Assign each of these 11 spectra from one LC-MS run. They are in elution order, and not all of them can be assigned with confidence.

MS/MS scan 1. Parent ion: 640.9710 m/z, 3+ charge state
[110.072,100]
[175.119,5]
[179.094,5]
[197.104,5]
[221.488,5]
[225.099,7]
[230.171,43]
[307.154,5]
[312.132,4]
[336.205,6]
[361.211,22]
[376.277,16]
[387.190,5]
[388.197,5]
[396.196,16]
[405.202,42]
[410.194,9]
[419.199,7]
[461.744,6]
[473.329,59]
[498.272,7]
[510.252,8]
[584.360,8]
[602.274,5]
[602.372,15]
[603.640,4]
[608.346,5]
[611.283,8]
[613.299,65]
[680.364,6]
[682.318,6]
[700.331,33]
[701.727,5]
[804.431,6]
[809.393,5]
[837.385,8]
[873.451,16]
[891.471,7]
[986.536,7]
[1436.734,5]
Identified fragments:
H immonium	110.07
b3	613.30
y2	473.33
cleaved tag	230.17
b4	700.33
b1	361.21
y6-H3PO4	873.45
y1	376.28
y3	602.37
b5-H2O++	410.19
y3-H2O	584.36
b5	837.39
b7-H3PO4++	510.25
y7-H3PO4	986.54
b5++	419.20
b2	498.27
internal-SH	225.10
y5	804.43
b4-H2O	682.32
internal-SH-CO	197.10
a5	809.39
b3++	307.15
Top candidate: [+229.1629]-MHDSHLS[+79.9663]SDEPK[+229.1629]
Confidence: confident

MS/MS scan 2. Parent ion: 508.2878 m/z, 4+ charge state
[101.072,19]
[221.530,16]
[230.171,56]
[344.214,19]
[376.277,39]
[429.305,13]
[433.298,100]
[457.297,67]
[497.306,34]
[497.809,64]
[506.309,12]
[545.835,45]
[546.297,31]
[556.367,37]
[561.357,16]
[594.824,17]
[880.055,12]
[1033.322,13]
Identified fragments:
y2	433.30
b2	457.30
cleaved tag	230.17
b8-H3PO4++	545.84
y1	376.28
b3	556.37
b7-H3PO4++	497.31
b7++	546.30
Q immonium	101.07
b1	344.21
b8++	594.82
y3	561.36
a2	429.31
Top candidate: [+229.1629]-NIVTPRT[+79.9663]PPPSQGK[+229.1629]
Confidence: tentative
Not ruled out: [+229.1629]-NIVT[+79.9663]PRTPPPSQGK[+229.1629] [tentative]

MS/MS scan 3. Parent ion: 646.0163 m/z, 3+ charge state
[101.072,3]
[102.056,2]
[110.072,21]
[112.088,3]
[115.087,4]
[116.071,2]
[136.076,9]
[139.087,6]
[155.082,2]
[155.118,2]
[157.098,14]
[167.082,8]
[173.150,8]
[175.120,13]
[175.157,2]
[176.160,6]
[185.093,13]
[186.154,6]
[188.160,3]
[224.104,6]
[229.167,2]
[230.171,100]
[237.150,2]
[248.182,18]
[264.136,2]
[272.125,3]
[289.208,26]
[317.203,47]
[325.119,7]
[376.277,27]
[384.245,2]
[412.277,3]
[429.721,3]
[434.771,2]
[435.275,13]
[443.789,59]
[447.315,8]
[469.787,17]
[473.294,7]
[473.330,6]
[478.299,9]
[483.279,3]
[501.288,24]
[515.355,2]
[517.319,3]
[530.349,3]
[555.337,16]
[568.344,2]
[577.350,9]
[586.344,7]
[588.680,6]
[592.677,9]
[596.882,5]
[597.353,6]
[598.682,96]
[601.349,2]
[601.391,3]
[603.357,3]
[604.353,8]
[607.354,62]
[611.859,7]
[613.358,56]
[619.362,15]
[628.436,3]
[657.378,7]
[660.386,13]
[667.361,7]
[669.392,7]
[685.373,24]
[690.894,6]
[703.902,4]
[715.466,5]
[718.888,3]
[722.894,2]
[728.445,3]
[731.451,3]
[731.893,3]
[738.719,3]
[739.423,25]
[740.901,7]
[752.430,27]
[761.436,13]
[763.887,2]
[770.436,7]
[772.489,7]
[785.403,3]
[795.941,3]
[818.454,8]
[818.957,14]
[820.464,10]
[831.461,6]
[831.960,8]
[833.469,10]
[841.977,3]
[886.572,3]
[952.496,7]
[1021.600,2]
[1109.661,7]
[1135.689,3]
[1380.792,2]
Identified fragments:
cleaved tag	230.17
y6++	443.79
prec-H3PO4+++	613.36
b1	317.20
y1	376.28
a1	289.21
b5	685.37
b3	501.29
y13-H3PO4++	761.44
y6-NH3++	435.28
y7-H3PO4++	478.30
y9-H3PO4++	577.35
b5-H2O	667.36
y5-NH3	772.49
b8-H3PO4	952.50
y11-H3PO4++	669.39
a5	657.38
a3	473.29
y4-NH3	715.47
b13-H3PO4++	731.89
R-NH3 immonium	112.09
b3-H2O	483.28
y6	886.57
y3-NH3	628.44
internal-SPS	272.13
y2-NH3	515.36
Top candidate: [+229.1629]-SPSPSPTS[+79.9663]PGSLRK[+229.1629]
Confidence: fairly confident

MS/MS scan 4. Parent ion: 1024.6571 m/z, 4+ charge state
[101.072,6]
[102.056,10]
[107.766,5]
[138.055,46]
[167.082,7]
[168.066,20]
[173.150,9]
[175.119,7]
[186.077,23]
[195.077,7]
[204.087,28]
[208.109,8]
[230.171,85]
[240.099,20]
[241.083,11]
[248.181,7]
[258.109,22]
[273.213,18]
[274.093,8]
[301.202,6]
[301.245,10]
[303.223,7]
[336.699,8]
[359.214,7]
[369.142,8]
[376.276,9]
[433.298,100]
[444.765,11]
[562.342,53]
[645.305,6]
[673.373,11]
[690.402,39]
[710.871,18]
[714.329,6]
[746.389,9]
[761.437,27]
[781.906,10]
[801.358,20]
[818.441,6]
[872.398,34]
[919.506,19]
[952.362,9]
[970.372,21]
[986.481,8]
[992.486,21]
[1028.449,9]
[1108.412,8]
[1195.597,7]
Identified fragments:
y2	433.30
cleaved tag	230.17
y3	562.34
y4	690.40
b8-H3PO4	872.40
y5	761.44
internal-EQ	258.11
b8	970.37
b7-H3PO4	801.36
internal-EQ-H2O	240.10
y7	919.51
y4-NH3	673.37
E immonium	102.06
b8-H2O	952.36
y1	376.28
y4-H2O++	336.70
b1	359.21
b6-H3PO4	714.33
Q immonium	101.07
b5	645.31
Top candidate: [+229.1629]-EGGGDS[+79.9663]SASS[+79.9663]PTEEEQEQGEM[+15.9949]SAC[+57.0215]SDEGTAQEGK[+229.1629]
Confidence: tentative
Not ruled out: [+229.1629]-EGGGDS[+79.9663]SAS[+79.9663]SPTEEEQEQGEM[+15.9949]SAC[+57.0215]SDEGTAQEGK[+229.1629] [doubtful]; [+229.1629]-EGGGDSS[+79.9663]ASS[+79.9663]PTEEEQEQGEM[+15.9949]SAC[+57.0215]SDEGTAQEGK[+229.1629] [doubtful]

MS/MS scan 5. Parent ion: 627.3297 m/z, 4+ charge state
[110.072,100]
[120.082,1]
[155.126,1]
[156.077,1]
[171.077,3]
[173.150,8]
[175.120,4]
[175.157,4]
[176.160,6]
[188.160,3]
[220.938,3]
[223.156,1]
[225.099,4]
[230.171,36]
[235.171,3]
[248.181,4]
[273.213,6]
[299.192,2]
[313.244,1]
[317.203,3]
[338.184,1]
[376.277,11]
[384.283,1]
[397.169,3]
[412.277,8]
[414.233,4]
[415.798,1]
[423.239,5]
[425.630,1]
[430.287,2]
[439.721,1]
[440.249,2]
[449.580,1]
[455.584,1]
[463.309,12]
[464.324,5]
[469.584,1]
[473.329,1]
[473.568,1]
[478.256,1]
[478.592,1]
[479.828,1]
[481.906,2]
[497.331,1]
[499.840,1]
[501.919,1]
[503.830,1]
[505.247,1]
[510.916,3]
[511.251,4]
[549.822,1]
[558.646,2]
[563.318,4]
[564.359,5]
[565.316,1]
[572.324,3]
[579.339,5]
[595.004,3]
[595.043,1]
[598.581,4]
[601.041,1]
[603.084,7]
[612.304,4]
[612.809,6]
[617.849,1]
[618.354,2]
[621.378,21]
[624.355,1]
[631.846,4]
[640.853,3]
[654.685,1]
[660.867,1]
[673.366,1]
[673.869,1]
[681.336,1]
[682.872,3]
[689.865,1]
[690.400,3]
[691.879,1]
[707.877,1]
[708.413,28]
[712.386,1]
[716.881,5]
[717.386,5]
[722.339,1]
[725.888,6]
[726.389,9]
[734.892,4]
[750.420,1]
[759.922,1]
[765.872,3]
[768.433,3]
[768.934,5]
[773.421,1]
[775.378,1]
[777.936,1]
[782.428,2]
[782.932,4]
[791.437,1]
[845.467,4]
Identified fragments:
H immonium	110.07
cleaved tag	230.17
y5	708.41
y4	621.38
y2	463.31
y1	376.28
b11-H3PO4++ 13C	726.39
b2-H3PO4	412.28
b11-H3PO4++	725.89
y6++	423.24
y3	564.36
y6	845.47
b8-H3PO4++	563.32
b9-H3PO4++	631.85
internal-HS	225.10
b8++	612.30
y6-H2O++	414.23
y5-H2O	690.40
b1	397.17
b11-H2O++	765.87
b12-H3PO4++	782.43
b4	722.34
y2-H2O++	223.16
b4-H3PO4	624.36
b5++	439.72
F immonium	120.08
internal-SLH	338.18
Top candidate: [+229.1629]-S[+79.9663]LPDRTPFHTSLHSGTSK[+229.1629]
Confidence: fairly confident
Not ruled out: [+229.1629]-SLPDRT[+79.9663]PFHTSLHSGTSK[+229.1629] [doubtful]

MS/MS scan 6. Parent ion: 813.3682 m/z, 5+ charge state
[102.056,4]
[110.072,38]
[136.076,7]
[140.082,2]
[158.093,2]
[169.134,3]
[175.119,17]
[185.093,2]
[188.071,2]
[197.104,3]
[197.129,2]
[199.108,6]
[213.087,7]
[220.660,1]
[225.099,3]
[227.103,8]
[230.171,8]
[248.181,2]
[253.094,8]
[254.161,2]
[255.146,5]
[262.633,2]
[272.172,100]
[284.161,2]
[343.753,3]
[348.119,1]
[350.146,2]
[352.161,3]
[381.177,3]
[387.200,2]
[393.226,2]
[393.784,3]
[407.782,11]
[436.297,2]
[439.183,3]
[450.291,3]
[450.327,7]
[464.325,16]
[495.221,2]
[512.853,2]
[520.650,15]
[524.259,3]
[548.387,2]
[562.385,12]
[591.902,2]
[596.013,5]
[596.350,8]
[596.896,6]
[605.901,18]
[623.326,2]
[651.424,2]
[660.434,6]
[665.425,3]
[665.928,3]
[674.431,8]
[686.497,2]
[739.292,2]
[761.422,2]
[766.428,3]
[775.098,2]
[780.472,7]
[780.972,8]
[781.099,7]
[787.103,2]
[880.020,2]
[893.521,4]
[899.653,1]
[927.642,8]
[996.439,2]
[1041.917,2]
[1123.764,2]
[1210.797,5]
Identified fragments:
y2	272.17
H immonium	110.07
b7++	605.90
y1	175.12
b4++	464.33
b10+++	520.65
b6++	562.39
b3++	407.78
b10++ 13C	780.97
internal-HD	253.09
b12+++ 13C	596.35
b8++	674.43
b4	927.64
cleaved tag	230.17
internal-PE	227.10
internal-PD	213.09
b10++	780.47
Y immonium	136.08
internal-PE-CO	199.11
b7-H2O++	596.90
b12+++	596.01
b7	1210.80
y2-NH3	255.15
b12++	893.52
E immonium	102.06
b8-H2O++ 13C	665.93
b8-H2O++	665.43
internal-SH	225.10
internal-SH-CO	197.10
internal-PV-CO	169.13
internal-PDPE	439.18
internal-VHD	352.16
y4	524.26
b2++	343.75
internal-PD-CO	185.09
y1-NH3	158.09
y2-H2O	254.16
b6	1123.76
internal-EEVH	495.22
internal-PV	197.13
y5	623.33
y8	996.44
y4++	262.63
b5++	512.85
b2	686.50
y3	387.20
internal-HPD	350.15
internal-PVS	284.16
a4	899.65
Top candidate: [+229.1629]-K[+229.1629]VQIPVSHPDPEPVS[+79.9663]DNEDDSY[+79.9663]DEEVHDPR
Confidence: tentative
Not ruled out: [+229.1629]-K[+229.1629]VQIPVSHPDPEPVSDNEDDS[+79.9663]Y[+79.9663]DEEVHDPR [doubtful]; [+229.1629]-K[+229.1629]VQIPVSHPDPEPVS[+79.9663]DNEDDS[+79.9663]YDEEVHDPR [doubtful]

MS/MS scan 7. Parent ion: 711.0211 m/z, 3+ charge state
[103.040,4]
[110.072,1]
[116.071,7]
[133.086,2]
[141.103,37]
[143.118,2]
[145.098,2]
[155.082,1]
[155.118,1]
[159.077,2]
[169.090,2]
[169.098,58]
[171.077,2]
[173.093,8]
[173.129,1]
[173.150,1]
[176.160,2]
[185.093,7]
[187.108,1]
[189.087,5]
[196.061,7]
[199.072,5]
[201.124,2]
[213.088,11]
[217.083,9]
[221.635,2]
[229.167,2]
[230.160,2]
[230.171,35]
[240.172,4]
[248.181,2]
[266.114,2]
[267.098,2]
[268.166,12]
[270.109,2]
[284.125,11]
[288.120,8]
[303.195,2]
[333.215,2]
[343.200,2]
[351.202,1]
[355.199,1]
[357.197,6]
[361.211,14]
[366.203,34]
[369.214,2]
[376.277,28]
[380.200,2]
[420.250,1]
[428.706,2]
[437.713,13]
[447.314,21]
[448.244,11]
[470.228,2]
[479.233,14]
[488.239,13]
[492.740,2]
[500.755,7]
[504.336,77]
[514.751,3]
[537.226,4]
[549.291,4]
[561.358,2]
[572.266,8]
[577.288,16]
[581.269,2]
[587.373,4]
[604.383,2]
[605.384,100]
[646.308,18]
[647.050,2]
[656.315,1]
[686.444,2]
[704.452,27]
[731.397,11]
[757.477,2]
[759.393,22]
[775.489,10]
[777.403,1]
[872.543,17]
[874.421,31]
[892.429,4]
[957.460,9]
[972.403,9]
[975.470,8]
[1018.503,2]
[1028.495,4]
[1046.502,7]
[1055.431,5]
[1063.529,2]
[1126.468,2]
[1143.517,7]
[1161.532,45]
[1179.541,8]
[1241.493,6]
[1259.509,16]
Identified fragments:
y4	605.38
y3	504.34
internal-PA	169.10
b9-H3PO4	1161.53
internal-PA-CO	141.10
cleaved tag	230.17
b6-H3PO4	874.42
y1	376.28
y5	704.45
b5-H3PO4	759.39
y2	447.31
b4-H3PO4	646.31
y7	872.54
b9	1259.51
b3	577.29
b1	361.21
internal-PAV	268.17
internal-ADP	284.13
internal-DP	213.09
b2	448.24
y6	775.49
internal-SE	217.08
b6	972.40
internal-DTA	288.12
internal-TA	173.09
b7-H3PO4	975.47
b8-H3PO4	1046.50
internal-DP-CO	185.09
b9-H2O	1241.49
b7-H2O	1055.43
internal-SE-H2O	199.07
internal-SE-CO	189.09
y4-H2O	587.37
a3	549.29
internal-VT	201.12
internal-TA-CO	145.10
y6-H2O	757.48
internal-DTA-H2O	270.11
internal-TG	159.08
a1	333.22
y4++	303.20
internal-PAVT	369.21
b8-H2O	1126.47
y5-H2O	686.44
a2	420.25
internal-VT-CO	173.13
internal-TA-H2O	155.08
Top candidate: [+229.1629]-MSES[+79.9663]LDTADPAVTGAK[+229.1629]
Confidence: confident

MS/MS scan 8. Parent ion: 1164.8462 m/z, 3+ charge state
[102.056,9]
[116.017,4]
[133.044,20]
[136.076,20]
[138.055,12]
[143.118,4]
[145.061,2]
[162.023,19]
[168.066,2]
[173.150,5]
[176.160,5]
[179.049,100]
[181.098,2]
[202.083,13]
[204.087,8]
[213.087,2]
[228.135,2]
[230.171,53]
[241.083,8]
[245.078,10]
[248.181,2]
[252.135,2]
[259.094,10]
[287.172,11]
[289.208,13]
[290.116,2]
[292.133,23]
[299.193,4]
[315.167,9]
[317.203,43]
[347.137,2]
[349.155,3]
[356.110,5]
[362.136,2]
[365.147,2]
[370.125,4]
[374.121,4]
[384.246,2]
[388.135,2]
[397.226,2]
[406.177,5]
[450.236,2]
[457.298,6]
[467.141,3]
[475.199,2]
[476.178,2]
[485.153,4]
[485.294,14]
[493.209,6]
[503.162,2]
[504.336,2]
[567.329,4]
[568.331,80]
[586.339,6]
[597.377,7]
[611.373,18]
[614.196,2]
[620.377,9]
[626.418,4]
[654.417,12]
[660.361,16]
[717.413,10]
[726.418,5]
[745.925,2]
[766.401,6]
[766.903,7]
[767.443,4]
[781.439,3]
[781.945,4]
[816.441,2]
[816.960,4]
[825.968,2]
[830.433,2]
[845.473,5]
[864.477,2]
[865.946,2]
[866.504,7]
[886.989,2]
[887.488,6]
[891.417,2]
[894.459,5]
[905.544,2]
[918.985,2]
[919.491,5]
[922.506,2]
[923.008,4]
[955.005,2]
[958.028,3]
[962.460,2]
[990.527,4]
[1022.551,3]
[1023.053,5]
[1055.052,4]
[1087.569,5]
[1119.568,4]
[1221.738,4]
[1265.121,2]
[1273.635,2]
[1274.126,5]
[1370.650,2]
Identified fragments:
y1	179.05
b4-H3PO4	568.33
cleaved tag	230.17
b1	317.20
y2	292.13
C(cam) immonium	133.04
Y immonium	136.08
b8-H3PO4++	611.37
b8++	660.36
b3	485.29
internal-SGG	202.08
a1	289.21
internal-PQAK[+229.1629]	654.42
b10-H3PO4++	717.41
internal-EE	259.09
internal-ED	245.08
internal-SGGL	315.17
E immonium	102.06
internal-EE-H2O	241.08
b10++ 13C	766.90
y5	493.21
a3	457.30
b10++	766.40
b14++	894.46
y4	406.18
b14-H3PO4++	845.47
internal-EED-H2O	356.11
b13-H3PO4++	816.96
b12-H3PO4++ 13C	781.95
internal-EED	374.12
internal-EEE-H2O	370.13
b8-H3PO4	1221.74
y3	349.16
b12-H3PO4++	781.44
internal-YSGG	365.15
b7-H3PO4	864.48
b15-H3PO4++	918.99
internal-SG	145.06
internal-EEED	503.16
b6	891.42
internal-GGL	228.14
b12++	830.43
internal-EEE	388.14
b7	962.46
internal-M[+15.9949]AA	290.12
internal-AAGM[+15.9949]	347.14
y5-H2O	475.20
internal-PD	213.09
b13++	865.95
b11-H3PO4++	745.93
Top candidate: [+229.1629]-SPAT[+79.9663]PQAK[+229.1629]PDGAAGM[+15.9949]AAEEEEDEYSGGLC[+57.0215]
Confidence: confident

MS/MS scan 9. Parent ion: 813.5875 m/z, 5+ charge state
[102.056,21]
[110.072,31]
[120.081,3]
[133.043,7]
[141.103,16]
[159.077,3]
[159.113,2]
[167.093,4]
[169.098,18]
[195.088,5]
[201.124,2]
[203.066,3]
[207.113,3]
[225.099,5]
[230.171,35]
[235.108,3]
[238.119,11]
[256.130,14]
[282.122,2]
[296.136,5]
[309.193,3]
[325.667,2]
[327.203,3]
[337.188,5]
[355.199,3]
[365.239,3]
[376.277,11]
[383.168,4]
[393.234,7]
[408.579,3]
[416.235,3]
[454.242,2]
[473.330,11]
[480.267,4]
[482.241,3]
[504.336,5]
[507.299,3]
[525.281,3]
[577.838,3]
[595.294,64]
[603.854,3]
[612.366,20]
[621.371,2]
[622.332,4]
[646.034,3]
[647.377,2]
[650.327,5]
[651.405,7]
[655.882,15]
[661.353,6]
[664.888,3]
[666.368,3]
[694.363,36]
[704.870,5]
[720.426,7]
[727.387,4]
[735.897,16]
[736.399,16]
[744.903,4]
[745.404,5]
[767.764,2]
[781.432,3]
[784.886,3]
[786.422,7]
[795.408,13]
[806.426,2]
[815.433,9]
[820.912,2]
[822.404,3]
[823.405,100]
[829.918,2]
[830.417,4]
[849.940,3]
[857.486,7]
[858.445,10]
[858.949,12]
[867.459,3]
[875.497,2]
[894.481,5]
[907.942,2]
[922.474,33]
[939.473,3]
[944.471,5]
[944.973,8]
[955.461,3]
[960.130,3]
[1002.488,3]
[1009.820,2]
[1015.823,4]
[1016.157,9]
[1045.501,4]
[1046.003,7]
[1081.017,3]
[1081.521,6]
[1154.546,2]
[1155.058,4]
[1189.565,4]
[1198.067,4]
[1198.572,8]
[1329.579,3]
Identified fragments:
b5	823.41
b3	595.29
b4	694.36
cleaved tag	230.17
b6	922.47
H immonium	110.07
E immonium	102.06
y8-H3PO4++	612.37
internal-PA	169.10
internal-PA-CO	141.10
y10-H3PO4++	735.90
y10-H3PO4++ 13C	736.40
y9-H3PO4++	655.88
internal-PAS	256.13
a5	795.41
y13-H3PO4++ 13C	858.95
y1	376.28
internal-PAS-H2O	238.12
y13-H3PO4++	858.45
y15-H3PO4++ 13C	944.97
b1	393.23
y5-H3PO4	857.49
y4-H3PO4	720.43
y3	651.41
y11-H3PO4++	786.42
C(cam) immonium	133.04
y17-H3PO4++ 13C	1046.00
y18-H3PO4++ 13C	1081.52
y8++	661.35
internal-HS	225.10
y2	504.34
internal-TGH	296.14
y9++	704.87
internal-GH	195.09
a6	894.48
y15-H3PO4++	944.47
b2	480.27
y19-H3PO4++ 13C	1155.06
internal-GH-CO	167.09
y17-H3PO4++	1045.50
b14++ 13C	830.42
internal-TGHS	383.17
y5	955.46
internal-SF-CO	207.11
internal-SD	203.07
a4	666.37
internal-AS	159.08
F immonium	120.08
y6-H3PO4++	507.30
a1	365.24
y18-H3PO4++	1081.02
internal-SF	235.11
y10++	784.89
internal-VPAS	355.20
y19-H3PO4++	1154.55
b14++	829.92
internal-VT	201.12
internal-GHS	282.12
b14-H2O++	820.91
Top candidate: [+229.1629]-YSDVEVPASVTGHSFASDGDSGTC[+57.0215]SPLRHS[+79.9663]FQK[+229.1629]
Confidence: confident

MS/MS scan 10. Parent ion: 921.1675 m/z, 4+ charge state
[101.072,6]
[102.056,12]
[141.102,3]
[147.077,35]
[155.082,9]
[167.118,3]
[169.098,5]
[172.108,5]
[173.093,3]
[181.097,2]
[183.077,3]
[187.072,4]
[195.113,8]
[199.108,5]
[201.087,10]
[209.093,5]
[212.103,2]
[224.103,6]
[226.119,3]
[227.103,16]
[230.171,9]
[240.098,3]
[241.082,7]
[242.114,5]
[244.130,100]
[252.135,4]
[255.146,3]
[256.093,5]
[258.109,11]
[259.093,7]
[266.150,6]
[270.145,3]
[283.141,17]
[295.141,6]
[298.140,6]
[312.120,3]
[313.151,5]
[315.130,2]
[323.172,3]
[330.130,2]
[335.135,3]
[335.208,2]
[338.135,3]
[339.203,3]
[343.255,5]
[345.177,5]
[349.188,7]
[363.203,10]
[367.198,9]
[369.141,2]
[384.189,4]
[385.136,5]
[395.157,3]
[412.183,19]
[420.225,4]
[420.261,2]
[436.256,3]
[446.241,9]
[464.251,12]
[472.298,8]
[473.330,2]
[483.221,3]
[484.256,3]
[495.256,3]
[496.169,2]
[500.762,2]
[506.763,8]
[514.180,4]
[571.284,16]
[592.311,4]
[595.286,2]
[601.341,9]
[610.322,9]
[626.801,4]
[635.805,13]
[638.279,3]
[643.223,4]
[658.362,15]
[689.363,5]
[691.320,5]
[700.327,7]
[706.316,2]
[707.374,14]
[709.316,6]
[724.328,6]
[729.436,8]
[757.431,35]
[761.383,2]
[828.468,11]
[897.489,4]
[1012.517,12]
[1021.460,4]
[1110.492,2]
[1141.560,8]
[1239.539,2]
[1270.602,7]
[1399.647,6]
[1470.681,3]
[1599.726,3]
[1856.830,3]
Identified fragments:
y2	244.13
b5	757.43
y1	147.08
internal-PGQE	412.18
internal-PGQ	283.14
y2-NH3	227.10
b4	658.36
y7	707.37
b8-H3PO4	1012.52
E immonium	102.06
internal-PPPAT	464.25
b6	828.47
internal-QE	258.11
internal-EA	201.09
internal-APPP	363.20
y6	610.32
b3	601.34
internal-PG	155.08
internal-PPAT	367.20
cleaved tag	230.17
b2	472.30
internal-PP	195.11
a5	729.44
b9-H3PO4	1141.56
internal-EE	259.09
internal-EE-H2O	241.08
b10-H3PO4	1270.60
b11-H3PO4	1399.65
internal-AEP	298.14
Q immonium	101.07
internal-APP	266.15
internal-PGS-H2O	224.10
internal-PGS	242.11
internal-AP	169.10
y3	345.18
internal-PGSA	313.15
internal-TP	199.11
b1	343.26
y7-H2O	689.36
b7-H3PO4	897.49
internal-EG	187.07
y6-H2O	592.31
internal-PAT-H2O	252.14
internal-PAT	270.15
internal-EEA-H2O	312.12
internal-AT	173.09
internal-EA-H2O	183.08
internal-PP-CO	167.12
y2-H2O	226.12
internal-AP-CO	141.10
b12-H3PO4	1470.68
internal-QE-H2O	240.10
y5-H2O	495.26
internal-PGQEPE	638.28
b13-H3PO4	1599.73
y8-NH3	761.38
internal-EEA	330.13
b9	1239.54
b8	1110.49
internal-TP-H2O	181.10
internal-GQE	315.13
Top candidate: [+229.1629]-LEEGVAS[+79.9663]DEEEAEGAEPGSAPGQEPEAPPPATPQ
Confidence: confident

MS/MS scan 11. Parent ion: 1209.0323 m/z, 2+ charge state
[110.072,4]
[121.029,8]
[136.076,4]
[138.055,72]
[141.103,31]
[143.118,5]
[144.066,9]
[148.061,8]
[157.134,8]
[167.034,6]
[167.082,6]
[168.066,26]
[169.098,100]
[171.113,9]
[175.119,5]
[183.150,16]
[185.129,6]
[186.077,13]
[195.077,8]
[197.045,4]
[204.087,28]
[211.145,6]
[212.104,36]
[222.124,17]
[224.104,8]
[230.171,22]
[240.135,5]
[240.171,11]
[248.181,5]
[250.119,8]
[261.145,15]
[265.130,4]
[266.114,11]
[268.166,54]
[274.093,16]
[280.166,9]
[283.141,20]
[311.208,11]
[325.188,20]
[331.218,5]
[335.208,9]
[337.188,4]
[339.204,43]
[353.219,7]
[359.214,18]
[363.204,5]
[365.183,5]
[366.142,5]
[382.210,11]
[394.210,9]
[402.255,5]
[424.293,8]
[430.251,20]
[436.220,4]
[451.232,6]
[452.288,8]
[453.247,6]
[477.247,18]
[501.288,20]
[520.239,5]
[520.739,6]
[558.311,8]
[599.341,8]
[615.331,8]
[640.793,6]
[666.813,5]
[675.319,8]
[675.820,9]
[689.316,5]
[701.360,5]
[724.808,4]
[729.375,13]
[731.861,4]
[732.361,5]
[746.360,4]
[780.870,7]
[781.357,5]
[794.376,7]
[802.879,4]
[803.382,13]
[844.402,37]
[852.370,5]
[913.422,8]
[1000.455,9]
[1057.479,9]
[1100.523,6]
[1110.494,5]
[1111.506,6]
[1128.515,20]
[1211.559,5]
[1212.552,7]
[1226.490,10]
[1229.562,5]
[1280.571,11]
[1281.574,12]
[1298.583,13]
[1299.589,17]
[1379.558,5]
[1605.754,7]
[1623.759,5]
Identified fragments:
b7	844.40
cleaved tag	230.17
b11-H3PO4	1128.52
b3	501.29
b2	430.25
b1	359.21
y2	261.15
b6	729.38
b11	1226.49
b9-H3PO4	1000.46
b10-H3PO4	1057.48
b5	615.33
y6	599.34
y1	148.06
b4	558.31
b8-H3PO4	913.42
a2	402.26
a1	331.22
b12-H3PO4	1229.56
Top candidate: [+229.1629]-EAAGGNDS[+79.9663]SGATS[+79.9663]PINPAVALE
Confidence: tentative
Not ruled out: [+229.1629]-EAAGGNDSS[+79.9663]GATS[+79.9663]PINPAVALE [tentative]

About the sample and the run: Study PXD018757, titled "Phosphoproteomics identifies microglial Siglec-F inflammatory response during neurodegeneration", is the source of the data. The sample was prepared from Mus musculus. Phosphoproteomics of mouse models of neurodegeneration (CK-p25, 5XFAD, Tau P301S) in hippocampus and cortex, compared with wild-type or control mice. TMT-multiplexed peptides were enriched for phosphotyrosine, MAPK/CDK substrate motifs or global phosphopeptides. Sample details: method: TMT labelled, phosphopeptide enrichment, LC-MS/MS. Enzymatic digestion was performed using trypsin. Fragmentation was done with HCD.